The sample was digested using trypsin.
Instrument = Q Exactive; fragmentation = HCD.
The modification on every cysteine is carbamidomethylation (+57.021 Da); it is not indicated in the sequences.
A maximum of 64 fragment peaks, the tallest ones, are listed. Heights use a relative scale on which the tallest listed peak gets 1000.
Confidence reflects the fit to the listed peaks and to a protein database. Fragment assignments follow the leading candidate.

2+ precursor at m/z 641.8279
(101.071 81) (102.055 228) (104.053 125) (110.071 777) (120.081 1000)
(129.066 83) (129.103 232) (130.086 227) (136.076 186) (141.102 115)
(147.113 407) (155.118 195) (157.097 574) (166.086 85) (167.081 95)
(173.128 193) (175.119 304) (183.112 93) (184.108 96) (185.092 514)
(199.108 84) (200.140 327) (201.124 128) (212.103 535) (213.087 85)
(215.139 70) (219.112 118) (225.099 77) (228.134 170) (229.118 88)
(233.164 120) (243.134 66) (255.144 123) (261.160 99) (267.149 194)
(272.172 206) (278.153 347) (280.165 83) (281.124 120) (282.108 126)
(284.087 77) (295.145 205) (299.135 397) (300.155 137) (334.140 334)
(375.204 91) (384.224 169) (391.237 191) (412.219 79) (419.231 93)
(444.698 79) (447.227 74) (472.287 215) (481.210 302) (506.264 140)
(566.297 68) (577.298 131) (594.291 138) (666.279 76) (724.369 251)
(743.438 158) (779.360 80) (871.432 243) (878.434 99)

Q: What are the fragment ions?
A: 104.053 = immonium M, 120.081 = immonium F, 129.103 = y1-H2O, 130.086 = y1-NH3, 147.113 = y1, 157.097 = a2, 167.081 = b2-H2O, 185.092 = b2, 278.153 = y2, 281.124 = b3-H2O, 282.108 = b3-NH3, 299.135 = b3, 300.155 = int ADI, 334.140 = int FAD, 375.204 = int NIF, 384.224 = a4, 391.237 = y3, 412.219 = b4, 447.227 = int FADI, 481.210 = int FFAD, 506.264 = y4, 577.298 = y5, 724.369 = y6, 871.432 = y7

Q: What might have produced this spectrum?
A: SPNIFFADIMK - 99%

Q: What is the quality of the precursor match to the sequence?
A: The m/z calculates to 641.8286, so the error is -1.2 ppm.